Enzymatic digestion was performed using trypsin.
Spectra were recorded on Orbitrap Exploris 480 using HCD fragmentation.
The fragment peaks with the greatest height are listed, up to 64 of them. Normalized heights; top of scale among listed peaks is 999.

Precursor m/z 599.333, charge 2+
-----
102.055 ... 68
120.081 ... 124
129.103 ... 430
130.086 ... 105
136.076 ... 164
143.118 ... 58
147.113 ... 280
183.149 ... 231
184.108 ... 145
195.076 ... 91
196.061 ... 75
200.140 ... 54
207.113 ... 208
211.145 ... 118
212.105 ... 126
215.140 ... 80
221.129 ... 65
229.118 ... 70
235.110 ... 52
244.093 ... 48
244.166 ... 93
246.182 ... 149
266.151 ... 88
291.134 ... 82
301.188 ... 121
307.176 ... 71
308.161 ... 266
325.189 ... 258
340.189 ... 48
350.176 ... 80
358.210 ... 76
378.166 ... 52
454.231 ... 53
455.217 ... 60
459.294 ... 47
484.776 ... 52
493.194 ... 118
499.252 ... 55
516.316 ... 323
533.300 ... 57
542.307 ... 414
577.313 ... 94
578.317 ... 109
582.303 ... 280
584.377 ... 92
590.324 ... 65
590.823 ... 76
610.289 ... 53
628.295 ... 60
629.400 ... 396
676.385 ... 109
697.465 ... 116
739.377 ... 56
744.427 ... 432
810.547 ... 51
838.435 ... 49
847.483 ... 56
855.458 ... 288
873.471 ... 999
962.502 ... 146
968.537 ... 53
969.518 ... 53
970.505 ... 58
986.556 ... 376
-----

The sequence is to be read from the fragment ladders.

The precursor appears at m/z 599.333 with charge 2+; its neutral mass is 1196.651 Da.

In the y series, reading runs from the C-terminus and begins at water plus a proton (19.018):
y1 147.113: +128.095 = K
y2 246.182: +99.069 = V
y4 459.294: +213.112 = a gap that fits G + R, or N + V (order open)
y5 516.316: +57.022 = G
y6 629.400: +113.084 = L/I
y7 744.427: +115.027 = D
y8 873.471: +129.044 = E
y9 986.556: +113.085 = L/I
Step from the last y ion to MH+: 211.10 = a gap that fits N + P (order open)

For the b series, read from the N-terminus and start from a proton (1.007):
b2 212.105: +211.098 = a gap that fits N + P (order open)
b3 325.189: +113.084 = L/I
b4 454.231: +129.042 = E

So far the sequence reads [gap 211.098]LEDLG[gap 213.112]VK, with masses in place of the unread parts. L is written for L/I.

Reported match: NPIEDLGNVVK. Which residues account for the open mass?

Gap 211.098 -> NP (211.096)
Gap 213.112 -> NV (213.111)
The peptide's calculated mass is 1196.640 Da.

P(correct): 0.99
Peak annotations: 147.113 y1+, 246.182 y2+, 459.294 y4+, 516.316 y5+, 629.400 y6+, 744.427 y7+, 873.471 y8+, 986.556 y9+, 542.307 y10++, 212.105 b2+, 325.189 b3+, 454.231 b4+, 129.103 y1-H2O+, 130.086 y1-NH3+, 855.458 y8-H2O+, 968.537 y9-H2O+, 484.776 y9-H2O++, 533.300 y10-H2O++, 195.076 b2-NH3+, 307.176 b3-H2O+, 308.161 b3-NH3+, 184.108 a2+, 590.324 precursor-H2O++, 183.149 internal PI-CO, 211.145 internal PI, 229.118 internal DL, 340.189 internal PIE, 455.217 internal PIED, 102.055 imm(E), 590.823 precursor-H2O++ M+1